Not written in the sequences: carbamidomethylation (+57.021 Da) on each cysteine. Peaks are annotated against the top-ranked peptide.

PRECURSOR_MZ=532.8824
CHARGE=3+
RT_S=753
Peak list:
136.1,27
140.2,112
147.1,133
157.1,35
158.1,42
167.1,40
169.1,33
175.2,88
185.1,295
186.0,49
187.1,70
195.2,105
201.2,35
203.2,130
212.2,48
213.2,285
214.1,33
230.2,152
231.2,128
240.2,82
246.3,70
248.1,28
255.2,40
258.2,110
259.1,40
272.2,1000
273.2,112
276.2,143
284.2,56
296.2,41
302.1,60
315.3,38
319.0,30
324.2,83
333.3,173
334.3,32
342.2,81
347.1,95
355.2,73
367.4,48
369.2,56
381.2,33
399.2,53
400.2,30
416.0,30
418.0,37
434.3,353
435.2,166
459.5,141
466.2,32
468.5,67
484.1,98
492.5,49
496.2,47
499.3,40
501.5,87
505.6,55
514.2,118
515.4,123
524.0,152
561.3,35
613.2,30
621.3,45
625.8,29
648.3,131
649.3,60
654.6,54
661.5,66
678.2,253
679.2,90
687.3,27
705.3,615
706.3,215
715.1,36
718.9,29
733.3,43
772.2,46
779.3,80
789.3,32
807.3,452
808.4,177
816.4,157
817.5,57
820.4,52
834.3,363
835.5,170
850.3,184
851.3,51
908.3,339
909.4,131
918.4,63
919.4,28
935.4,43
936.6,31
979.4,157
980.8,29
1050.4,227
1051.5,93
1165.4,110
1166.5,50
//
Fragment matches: 175.2 y1 +R, 272.2 y2 +P, 333.3 y5 2+ +DYD, 1050.4 y9, 561.3 y10 2+ +A, 661.5 y12 2+ +AE, 718.9 y13 2+ +D, 276.2 b2 +CD, 347.1 b3 +A, 255.2 y2-NH3, 648.3 y5-NH3, 258.2 b2-H2O, 515.4 b10-H2O 2+, 248.1 a2, 136.1 imm. Y, 649.3 y5-NH3 isotope, 1051.5 y9 isotope
Rank 1: CDAEAGRGDDYDPR
Match confidence: 0.99
Not ruled out: none
Mods: only the fixed ones | Theoretical neutral mass: 1595.6270 Da | Precursor mass error: -1.0 ppm | Matched intensity: 23% | Cleavages seen: 8 of 13 | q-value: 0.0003 | Protein match: E3 ubiquitin-protein ligase MYCBP2 (MYCBP2, O75592) | Protein positions: 4558-4571 | Residues whose order the peaks leave open: G6-D9, D10-D12

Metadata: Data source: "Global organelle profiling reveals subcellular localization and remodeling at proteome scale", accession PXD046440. Species in the dataset: Homo sapiens and Human coronavirus OC43. Conditions of this sample: strain: HEK293; material: cells. For digestion, trypsin was used. The fragmentation method was HCD, and the measurements were made on Orbitrap Fusion Lumos. Low-resolution MS/MS; allow 0.5 m/z on fragment masses.